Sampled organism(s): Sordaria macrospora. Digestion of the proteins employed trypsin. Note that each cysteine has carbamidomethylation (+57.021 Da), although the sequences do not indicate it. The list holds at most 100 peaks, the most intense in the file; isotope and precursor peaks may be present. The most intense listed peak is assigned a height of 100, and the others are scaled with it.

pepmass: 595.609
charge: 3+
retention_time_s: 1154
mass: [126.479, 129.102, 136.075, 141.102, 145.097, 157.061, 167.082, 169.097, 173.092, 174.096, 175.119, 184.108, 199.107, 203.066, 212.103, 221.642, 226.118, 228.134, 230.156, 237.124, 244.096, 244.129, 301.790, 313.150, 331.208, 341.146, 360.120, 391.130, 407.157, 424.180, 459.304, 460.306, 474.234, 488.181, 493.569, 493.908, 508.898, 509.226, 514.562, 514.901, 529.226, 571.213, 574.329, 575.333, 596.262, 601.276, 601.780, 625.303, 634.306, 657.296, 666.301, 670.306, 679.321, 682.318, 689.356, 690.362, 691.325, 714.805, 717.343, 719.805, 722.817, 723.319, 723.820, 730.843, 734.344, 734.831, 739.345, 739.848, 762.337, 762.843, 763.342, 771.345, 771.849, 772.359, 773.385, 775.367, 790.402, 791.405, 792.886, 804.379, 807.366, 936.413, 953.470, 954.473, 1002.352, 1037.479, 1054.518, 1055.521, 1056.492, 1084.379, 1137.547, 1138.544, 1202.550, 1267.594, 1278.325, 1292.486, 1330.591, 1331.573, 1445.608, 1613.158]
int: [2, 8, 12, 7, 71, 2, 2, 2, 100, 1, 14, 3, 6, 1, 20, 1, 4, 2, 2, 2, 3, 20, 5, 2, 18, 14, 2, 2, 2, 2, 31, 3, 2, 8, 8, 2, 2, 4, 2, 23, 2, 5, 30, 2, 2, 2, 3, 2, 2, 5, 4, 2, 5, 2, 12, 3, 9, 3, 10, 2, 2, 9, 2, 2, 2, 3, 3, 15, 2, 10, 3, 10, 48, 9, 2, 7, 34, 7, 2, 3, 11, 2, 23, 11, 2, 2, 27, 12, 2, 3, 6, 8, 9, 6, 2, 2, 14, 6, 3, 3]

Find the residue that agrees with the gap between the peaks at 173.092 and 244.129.
Gap: 71.037 | Match: alanine (A) | Residue mass: 71.037

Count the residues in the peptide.
The peptide has 16 residues.

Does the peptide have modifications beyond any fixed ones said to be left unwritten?
Yes, the peptide is modified: oxidation on M7.

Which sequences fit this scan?
TAAPNEM[Oxidation]TYTDDKGVR
Certainty: firm
Runners-up: none

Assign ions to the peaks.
{"175.119": "y1+", "331.208": "y3+", "459.304": "y4+", "230.156": "y4++", "574.329": "y5+", "689.356": "y6+", "790.402": "y7+", "953.470": "y8+", "1054.518": "y9+", "601.276": "y10++", "1330.591": "y11+", "722.817": "y12++", "771.345": "y13++", "173.092": "b2+", "244.129": "b3+", "221.642": "y4-NH3++", "773.385": "y7-NH3+", "1037.479": "y9-NH3+", "1137.547": "y10-CH4SO+", "657.296": "y11-NH3++", "739.345": "y13-CH4SO++", "762.337": "y13-H2O++", "762.843": "y13-NH3++", "226.118": "b3-H2O+", "145.097": "a2+", "141.102": "internal AP-CO", "169.097": "internal AP", "184.108": "internal PN-CO", "212.103": "internal PN", "341.146": "internal PNE", "391.130": "internal NEM[Oxidation]", "488.181": "internal PNEM[Oxidation]", "136.075": "imm. Y", "174.096": "b2+ 13C", "460.306": "y4+ 13C", "575.333": "y5+ 13C", "690.362": "y6+ 13C", "763.342": "y13-NH3++ 13C", "791.405": "y7+ 13C", "954.473": "y8+ 13C", "1055.521": "y9+ 13C", "1138.544": "y10-CH4SO+ 13C"}

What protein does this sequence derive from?
Uncharacterized protein (SMACR_09191, A0A8S8ZWD1), residues 62 to 77.

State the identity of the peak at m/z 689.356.
The peak at m/z 689.356 belongs to y6+, i.e. the last 6 residues (DDKGVR), charge 1+.

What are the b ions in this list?
b2 and b3.

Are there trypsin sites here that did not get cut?
Total missed: 1 (after K13).